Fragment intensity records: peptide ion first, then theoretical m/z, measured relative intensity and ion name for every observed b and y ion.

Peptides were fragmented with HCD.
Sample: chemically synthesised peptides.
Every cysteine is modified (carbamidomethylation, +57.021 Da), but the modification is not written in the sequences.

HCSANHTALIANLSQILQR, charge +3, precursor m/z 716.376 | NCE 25
175.119  896 y1
298.097  706 b2
303.178  1696 y2
354.138  414 b6^2
404.661  2407 b7^2
416.262  1553 y3
440.180  4878 b8^2
486.285  819 y8^2
496.722  10000 b9^2
529.346  774 y4
553.264  5757 b10^2
588.783  5801 b11^2
645.804  5972 b12^2
657.404  1213 y5
702.346  5542 b13^2
744.436  6416 y6
745.862  908 b14^2
809.891  1284 b15^2
857.520  1823 y7
866.433  2664 b16^2
922.975  1508 b17^2
925.516  1293 y17^2
971.563  4551 y8
987.005  1002 b18^2
992.437  748 b9
1005.531  1032 y18^2
1042.600  6094 y9
1105.521  321 b10
1155.684  2413 y10
1176.558  335 b11
1268.769  1002 y11
1339.806  706 y12

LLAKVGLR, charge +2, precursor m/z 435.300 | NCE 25
175.119  537 y1
227.175  3154 b2
286.698  719 y5^2
288.203  96 y2
298.213  462 b3
322.216  3826 y6^2
345.224  1700 y3
378.758  3953 y7^2
426.307  442 b4
444.293  3721 y4
525.376  504 b5
572.388  2712 y5
643.425  10000 y6
695.481  87 b7
756.509  832 y7

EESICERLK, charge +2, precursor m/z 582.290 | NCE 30
147.113  996 y1
259.092  2310 b2
260.197  506 y2
346.124  1335 b3
353.189  844 y5^2
409.731  989 y6^2
416.298  1527 y3
453.247  5781 y7^2
459.209  71 b4
517.769  1802 y8^2
545.341  2209 y4
705.371  10000 y5
748.282  71 b6
818.455  2408 y6
904.383  535 b7
905.487  7095 y7
1017.467  757 b8
1034.530  293 y8

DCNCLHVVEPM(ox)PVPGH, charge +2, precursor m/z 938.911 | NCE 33
156.077  9785 y1
213.098  2048 y2
310.151  10000 y3
506.272  714 y5
550.138  493 b4
612.760  344 b10^2
750.360  481 y7
800.281  1864 b6
899.350  1687 b7
998.418  1437 b8
1127.461  1595 b9
1371.549  488 b11

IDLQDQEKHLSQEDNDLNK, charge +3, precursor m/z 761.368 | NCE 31
147.113  3970 y1
229.118  10000 b2
261.156  6157 y2
342.202  2817 b3
374.240  3699 y3
470.261  1492 b4
489.267  925 y4
554.275  1764 b9^2
585.288  1059 b5
588.281  433 y10^2
603.310  3184 y5
610.817  1538 b10^2
654.333  771 b11^2
656.810  1790 y11^2
718.337  3645 y6
720.857  2448 y12^2
782.884  801 b13^2
785.379  1477 y13^2
840.397  2170 b14^2
842.389  861 b7
847.379  2153 y7
849.408  2476 y14^2
897.419  1053 b15^2
906.922  7598 y15^2
954.932  5151 b16^2
970.951  4111 y16^2
975.438  2739 y8
1011.474  931 b17^2
1027.493  4915 y17^2
1062.470  6328 y9
1068.496  610 b18^2
1085.006  4871 y18^2
1107.543  831 b9
1175.554  2384 y10
1312.613  1584 y11

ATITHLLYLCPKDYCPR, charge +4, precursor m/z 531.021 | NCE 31
173.092  3826 b2
175.119  303 y1
272.172  831 y2
419.697  693 y6^2
432.202  563 y3
468.224  4646 y7^2
524.283  322 b5
548.239  3767 y8^2
578.953  10000 y13^3
595.266  3687 y4
604.781  2133 y9^2
612.636  6899 y14^3
637.367  756 b6
650.331  4490 y15^3
684.013  3501 y16^3
686.313  5918 y10^2
710.293  3416 y5
742.855  9517 y11^2
750.451  279 b7
799.397  8110 y12^2
838.388  1158 y6
867.926  2559 y13^2
918.450  2688 y14^2
935.440  7661 y7
1095.471  1884 y8
1208.555  711 y9
1371.618  507 y10

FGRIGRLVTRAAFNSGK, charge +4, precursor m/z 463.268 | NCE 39
147.113  10000 y1
204.134  2292 y2
205.097  387 b2
291.166  1041 y3
344.206  2166 b6^2
361.198  575 b3
386.240  1394 b10^3
409.919  268 b11^3
433.598  944 b12^3
450.282  320 b8^2
476.254  427 y9^2
482.621  1400 b13^3
520.635  3606 b14^3
549.325  1106 y15^3
549.646  1444 b15^3
568.653  1445 b16^3
649.894  388 b12^2
723.428  667 b13^2
780.450  579 b14^2

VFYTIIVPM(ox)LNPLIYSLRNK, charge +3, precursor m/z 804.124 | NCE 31
147.113  165 y1
247.144  2610 b2
261.156  171 y2
410.207  625 b3
417.257  229 y3
511.255  758 b4
530.341  129 y4
552.332  296 y9^2
609.354  172 y10^2
617.373  587 y5
624.339  547 b5
737.423  255 b6
780.436  1261 y6
787.940  10000 y13^2
837.474  2448 y14^2
893.520  520 y7
894.016  1394 y15^2
950.558  429 y16^2
1001.082  505 y17^2
1080.580  327 b9
1082.614  410 y18^2
1103.657  1967 y9
1217.700  576 y10
1330.784  536 y11
1574.872  967 y13

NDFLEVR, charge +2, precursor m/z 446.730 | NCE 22
175.119  1042 y1
230.077  7373 b2
258.661  123 y4^2
274.187  2693 y2
332.195  649 y5^2
377.146  4075 b3
389.708  907 y6^2
403.230  6255 y3
490.230  348 b4
516.314  9102 y4
619.272  179 b5
663.382  10000 y5
718.341  25 b6
778.409  4641 y6

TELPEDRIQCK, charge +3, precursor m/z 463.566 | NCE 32
147.113  348 y1
231.098  3635 b2
307.143  926 y2
344.182  135 b3
352.697  146 y5^2
410.211  555 y6^2
435.202  120 y3
474.732  382 y7^2
477.748  181 b8^2
523.258  10000 y8^2
548.286  81 y4
579.800  2847 y9^2
644.322  247 y10^2
704.387  214 y5
819.414  655 y6
948.457  883 y7
954.489  33 b8
1045.510  697 y8